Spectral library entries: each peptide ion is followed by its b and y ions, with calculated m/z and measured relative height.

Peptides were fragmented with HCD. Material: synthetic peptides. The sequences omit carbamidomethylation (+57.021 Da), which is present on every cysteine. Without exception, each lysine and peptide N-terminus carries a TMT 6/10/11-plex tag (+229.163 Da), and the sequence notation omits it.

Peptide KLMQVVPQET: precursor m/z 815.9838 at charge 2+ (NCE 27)
'377.167' '2' y3
'474.219' '71' y4
'529.843' '25' b5(2+)
'573.288' '5' y5
'579.378' '76' b6(2+)
'587.428' '3' b1
'627.904' '2' b7(2+)
'691.933' '13' b8(2+)
'700.512' '3' b2
'756.455' '25' b9(2+)
'831.553' '4' b3
'959.611' '8' b4
'1058.680' '27' b5
'1157.748' '100' b6
'1382.859' '1' b8

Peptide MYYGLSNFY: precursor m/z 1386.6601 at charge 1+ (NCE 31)
'329.150' '4' y2
'361.211' '57' b1
'524.274' '78' b2
'687.337' '59' b3
'744.359' '100' b4
'857.443' '69' b5
'944.475' '46' b6
'1058.518' '55' b7
'1205.586' '21' b8

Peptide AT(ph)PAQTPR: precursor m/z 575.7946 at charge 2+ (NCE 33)
'175.119' '4' y1
'272.172' '9' y2
'301.207' '7' b1
'373.219' '6' y3
'482.221' '29' b2
'501.278' '4' y4
'650.311' '2' b4
'669.368' '100' y6
'778.370' '3' b5

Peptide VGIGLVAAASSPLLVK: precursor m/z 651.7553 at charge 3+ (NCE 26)
'376.276' '30' y1
'399.786' '48' y5(2+)
'443.302' '8' y6(2+)
'475.344' '44' y2
'486.818' '1' y7(2+)
'522.337' '1' y8(2+)
'556.366' '2' b4
'588.428' '24' y3
'669.450' '13' b5
'701.512' '8' y4
'768.518' '18' b6
'798.565' '100' y5
'839.555' '16' b7
'885.597' '15' y6
'910.592' '12' b8
'972.629' '16' y7
'981.629' '13' b9
'1043.666' '6' y8
'1068.661' '9' b10
'1114.703' '2' y9
'1155.693' '19' b11

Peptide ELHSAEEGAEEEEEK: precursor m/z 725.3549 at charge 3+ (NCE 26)
'253.163' '1' y2(2+)
'305.182' '4' b3(2+)
'317.684' '1' y3(2+)
'348.698' '10' b4(2+)
'359.213' '3' b1
'376.276' '38' y1
'384.216' '12' b5(2+)
'446.727' '2' y5(2+)
'448.737' '39' b6(2+)
'472.297' '4' b2
'505.318' '44' y2
'511.248' '3' y6(2+)
'513.259' '57' b7(2+)
'541.769' '88' b8(2+)
'546.767' '1' y7(2+)
'575.277' '2' y8(2+)
'577.288' '79' b9(2+)
'609.356' '15' b3
'634.361' '59' y3
'639.799' '4' y9(2+)
'641.809' '100' b10(2+)
'696.388' '7' b4
'704.320' '3' y10(2+)
'706.331' '84' b11(2+)
'763.404' '61' y4
'767.425' '10' b5
'770.852' '61' b12(2+)
'783.354' '1' y12(2+)
'835.373' '36' b13(2+)
'892.446' '53' y5
'896.468' '13' b6
'899.894' '22' b14(2+)
'908.426' '1' y14(2+)
'1021.489' '38' y6
'1025.510' '11' b7
'1082.532' '6' b8
'1092.526' '10' y7
'1149.547' '24' y8
'1153.569' '10' b9
'1278.590' '8' y9
'1282.611' '5' b10
'1407.632' '4' y10
'1411.654' '1' b11
'1478.670' '1' y11

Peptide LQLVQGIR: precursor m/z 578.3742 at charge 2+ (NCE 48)
'175.119' '66' y1
'288.203' '6' y2
'343.254' '44' b1
'345.224' '10' y3
'471.313' '100' b2
'473.283' '9' y4
'572.352' '8' y5
'584.397' '61' b3
'683.465' '19' b4
'685.436' '7' y6
'811.524' '8' b5
'813.494' '9' y7
'868.545' '5' b6

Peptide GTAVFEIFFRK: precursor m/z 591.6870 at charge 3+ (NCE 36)
'287.192' '6' b1
'376.276' '35' y1
'388.239' '6' b2
'459.276' '18' b3
'470.303' '100' y5(2+)
'558.345' '53' b4
'608.358' '6' y7(2+)
'693.411' '12' y9(2+)
'699.393' '6' b10(2+)
'705.413' '24' b5
'743.935' '6' y10(2+)
'834.456' '53' b6
'947.540' '12' b7

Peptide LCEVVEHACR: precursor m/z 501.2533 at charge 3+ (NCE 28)
'175.119' '9' y1
'272.126' '56' y4(2+)
'335.150' '12' y2
'336.648' '21' y5(2+)
'343.254' '8' b1
'386.182' '30' y6(2+)
'406.187' '55' y3
'435.716' '17' y7(2+)
'503.285' '27' b2
'543.246' '86' y4
'548.787' '20' b7(2+)
'580.253' '3' y9(2+)
'584.305' '6' b8(2+)
'632.328' '100' b3
'664.320' '4' b9(2+)
'672.288' '84' y5
'731.396' '87' b4
'771.357' '44' y6
'830.464' '28' b5
'870.425' '3' y7
'959.507' '25' b6

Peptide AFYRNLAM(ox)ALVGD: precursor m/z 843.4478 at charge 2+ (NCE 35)
'134.045' '4' y1
'191.066' '23' y2
'290.135' '15' y3
'301.207' '33' b1
'448.276' '12' b2
'497.787' '15' b6(2+)
'533.306' '27' b7(2+)
'606.823' '65' b8(2+)
'611.339' '46' b3
'642.342' '100' b9(2+)
'698.884' '85' b10(2+)
'748.418' '29' b11(2+)
'767.440' '12' b4
'881.483' '8' b5
'994.567' '6' b6
'1065.604' '15' b7
'1396.761' '6' b10

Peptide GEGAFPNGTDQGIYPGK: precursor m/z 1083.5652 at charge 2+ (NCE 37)
'287.192' '10' b1
'376.276' '26' y1
'416.234' '22' b2
'433.297' '10' y2
'473.256' '37' b3
'530.350' '100' y3
'544.293' '78' b4
'691.361' '58' b5
'693.413' '36' y4
'788.414' '1' b6
'806.497' '2' y5
'863.519' '6' y6
'902.457' '10' b7
'959.478' '4' b8
'991.577' '4' y7
'1060.526' '3' b9
'1106.604' '1' y8
'1175.553' '11' b10
'1303.612' '4' b11
'1360.633' '7' b12
'1473.717' '2' b13
'1475.769' '2' y12

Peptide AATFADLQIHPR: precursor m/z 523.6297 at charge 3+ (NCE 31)
'175.119' '16' y1
'205.119' '13' y3(2+)
'261.661' '10' y4(2+)
'272.172' '89' y2
'301.207' '6' b1
'325.690' '4' y5(2+)
'372.244' '13' b2
'382.232' '18' y6(2+)
'409.231' '73' y3
'439.746' '6' y7(2+)
'473.292' '59' b3
'475.264' '3' y8(2+)
'522.315' '85' y4
'620.361' '59' b4
'649.359' '5' b10(2+)
'650.373' '61' y5
'691.398' '21' b5
'763.457' '13' y6
'806.425' '100' b6
'878.484' '13' y7
'919.509' '14' b7
'949.521' '5' y8
'1047.567' '10' b8
'1160.651' '4' b9

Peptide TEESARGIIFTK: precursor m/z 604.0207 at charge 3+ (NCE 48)
'331.218' '41' b1
'376.276' '100' y1
'452.240' '27' b6(2+)
'460.260' '63' b2
'477.323' '91' y2
'480.751' '13' b7(2+)
'532.345' '4' y7(2+)
'537.293' '10' b8(2+)
'589.303' '72' b3
'593.835' '3' b9(2+)
'611.379' '5' y9(2+)
'624.392' '73' y3
'667.369' '4' b10(2+)
'675.901' '3' y10(2+)
'676.335' '64' b4
'737.476' '24' y4
'747.372' '35' b5
'907.581' '7' y6

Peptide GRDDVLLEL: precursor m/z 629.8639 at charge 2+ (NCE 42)
'132.102' '5' y1
'261.145' '1' y2
'337.177' '100' b4(2+)
'386.711' '20' b5(2+)
'443.253' '27' b6(2+)
'499.795' '11' b7(2+)
'558.320' '2' b3
'564.317' '7' b8(2+)
'673.347' '15' b4
'772.415' '7' b5
'885.499' '8' b6
'998.583' '2' b7

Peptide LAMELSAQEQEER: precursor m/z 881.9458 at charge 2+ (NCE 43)
'175.119' '93' y1
'304.162' '66' y2
'343.254' '100' b1
'414.291' '87' b2
'433.204' '13' y3
'445.204' '6' y7(2+)
'545.332' '46' b3
'561.263' '31' y4
'674.374' '79' b4
'690.305' '8' y5
'787.459' '32' b5
'818.364' '4' y6
'874.491' '27' b6
'889.401' '7' y7
'945.528' '7' b7
'976.433' '13' y8
'1073.586' '7' b8
'1089.517' '16' y9
'1218.560' '6' y10
'1349.600' '5' y11
'1420.637' '12' y12